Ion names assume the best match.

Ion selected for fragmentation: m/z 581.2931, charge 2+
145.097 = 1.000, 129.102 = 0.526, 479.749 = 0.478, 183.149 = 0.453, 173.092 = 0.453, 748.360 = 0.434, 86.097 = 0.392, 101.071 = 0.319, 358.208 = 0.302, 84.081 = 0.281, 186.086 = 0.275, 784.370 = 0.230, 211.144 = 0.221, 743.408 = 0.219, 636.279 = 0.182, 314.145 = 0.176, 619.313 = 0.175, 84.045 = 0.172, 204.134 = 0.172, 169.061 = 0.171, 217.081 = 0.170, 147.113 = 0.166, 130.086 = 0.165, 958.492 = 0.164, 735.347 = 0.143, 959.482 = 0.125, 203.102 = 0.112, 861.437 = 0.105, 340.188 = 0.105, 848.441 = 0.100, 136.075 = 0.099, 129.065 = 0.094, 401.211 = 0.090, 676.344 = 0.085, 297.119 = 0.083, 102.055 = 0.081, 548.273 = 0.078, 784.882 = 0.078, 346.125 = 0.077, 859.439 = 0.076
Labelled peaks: 129.102 y1-H2O, 86.097 imm(L/I), 101.071 imm(Q), 358.208 y3, 84.081 imm(K-NH3), 186.086 b2, 636.279 y5, 314.145 b3, 84.045 imm(Q-NH3), 169.061 b2-NH3, 147.113 y1, 130.086 y1-NH3, 735.347 y6, 959.482 y8-NH3, 848.441 y7, 297.119 b3-NH3
Putative peptide: GQQLVMM(+15.99)PNK
Conf.: 50%
Also possible: GQQLVM(+15.99)MPNK [45%]
These differ only in where the modification sits.

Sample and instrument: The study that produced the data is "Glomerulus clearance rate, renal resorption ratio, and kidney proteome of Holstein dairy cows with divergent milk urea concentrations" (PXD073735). The sample material stems from Bos taurus. The digesting enzyme was trypsin. The instrument in this experiment was Q Exactive HF.